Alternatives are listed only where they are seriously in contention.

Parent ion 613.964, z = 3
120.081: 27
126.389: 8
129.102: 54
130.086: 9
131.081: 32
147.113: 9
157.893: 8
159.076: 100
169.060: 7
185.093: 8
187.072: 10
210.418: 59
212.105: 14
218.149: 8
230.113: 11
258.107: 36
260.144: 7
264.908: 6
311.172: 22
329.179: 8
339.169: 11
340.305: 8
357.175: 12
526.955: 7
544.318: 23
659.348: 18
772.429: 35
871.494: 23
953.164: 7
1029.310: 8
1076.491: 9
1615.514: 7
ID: TGAGAFMKTEEDAAELAK, 0.90
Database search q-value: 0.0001
Fragment matches: imm(F) 120.081, y1-H2O 129.102, y1-NH3 130.086, a2 131.081, y1 147.113, b2 159.076, b3-H2O 212.105, y2 218.149, b3 230.113, int(DAA) 258.107

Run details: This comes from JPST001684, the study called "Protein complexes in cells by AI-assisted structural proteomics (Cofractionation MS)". The sample analysed here came from Bacillus subtilis subsp. subtilis str. 168. Recorded for this sample: strain: 168. Peptides were generated by digestion with trypsin. Note that the instrument was Q Exactive.